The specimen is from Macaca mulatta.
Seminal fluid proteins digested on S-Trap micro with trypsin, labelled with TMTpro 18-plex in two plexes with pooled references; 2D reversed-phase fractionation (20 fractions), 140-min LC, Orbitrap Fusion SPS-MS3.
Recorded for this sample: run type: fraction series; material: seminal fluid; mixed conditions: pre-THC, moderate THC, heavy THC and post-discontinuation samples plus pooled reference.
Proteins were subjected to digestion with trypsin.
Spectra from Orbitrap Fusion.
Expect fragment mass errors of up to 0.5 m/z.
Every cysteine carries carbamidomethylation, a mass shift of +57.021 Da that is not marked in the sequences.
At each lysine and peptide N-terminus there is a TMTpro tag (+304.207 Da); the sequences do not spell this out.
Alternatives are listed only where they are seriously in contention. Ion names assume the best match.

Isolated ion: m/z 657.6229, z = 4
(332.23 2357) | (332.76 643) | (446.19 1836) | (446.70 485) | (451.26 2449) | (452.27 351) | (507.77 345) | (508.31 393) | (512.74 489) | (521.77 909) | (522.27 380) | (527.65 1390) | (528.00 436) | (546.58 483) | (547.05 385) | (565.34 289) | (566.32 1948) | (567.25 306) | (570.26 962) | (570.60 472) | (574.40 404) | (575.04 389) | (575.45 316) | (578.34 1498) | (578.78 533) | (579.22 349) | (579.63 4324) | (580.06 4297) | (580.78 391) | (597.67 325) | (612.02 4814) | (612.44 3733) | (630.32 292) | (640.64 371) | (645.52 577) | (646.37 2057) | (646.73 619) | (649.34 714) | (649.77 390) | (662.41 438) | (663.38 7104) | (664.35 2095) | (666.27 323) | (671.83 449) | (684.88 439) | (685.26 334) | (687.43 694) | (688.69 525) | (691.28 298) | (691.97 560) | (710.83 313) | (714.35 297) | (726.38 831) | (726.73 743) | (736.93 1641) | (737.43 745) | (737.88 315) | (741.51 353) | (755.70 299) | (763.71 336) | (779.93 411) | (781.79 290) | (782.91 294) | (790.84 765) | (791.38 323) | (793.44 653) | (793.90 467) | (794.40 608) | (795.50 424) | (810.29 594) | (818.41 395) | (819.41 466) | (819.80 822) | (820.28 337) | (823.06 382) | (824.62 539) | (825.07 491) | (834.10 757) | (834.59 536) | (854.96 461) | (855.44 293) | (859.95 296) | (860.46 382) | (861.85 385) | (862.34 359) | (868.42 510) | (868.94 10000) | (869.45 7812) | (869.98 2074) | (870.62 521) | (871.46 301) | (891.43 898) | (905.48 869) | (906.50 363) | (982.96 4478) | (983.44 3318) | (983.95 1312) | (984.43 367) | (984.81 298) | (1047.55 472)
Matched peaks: 332.23 y3 2+; 446.19 y5 2+; 451.26 y1; 452.27 y1 M+1; 521.77 b7 2+; 527.65 b12 3+; 566.32 y2; 567.25 y2 M+1; 574.40 b3; 578.34 b8 2+; 579.63 b14 3+; 612.02 b15 3+; 646.37 y3-NH3; 663.38 y3; 664.35 y3 M+1; 687.43 b4; 726.38 b18 3+; 736.93 y11 2+; 818.41 b5; 819.80 b13 2+; 868.94 b14 2+; 891.43 y5; 905.48 b6 or y14 2+; 982.96 b16 2+; 1047.55 y7
ID: AVVLMSHLGRPDGVPMPDK
How sure: 0.99
Modifications: only the fixed ones; Molecular formula: C104[13C]14H197N27[15N]4O31S2; Calculated monoisotopic mass: 2626.4584 Da; Matched intensity: 51%; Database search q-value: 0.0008; Observed mass: 2626.462 Da; Order not shown by the fragments: A1-V3, S6-H7, G9-D12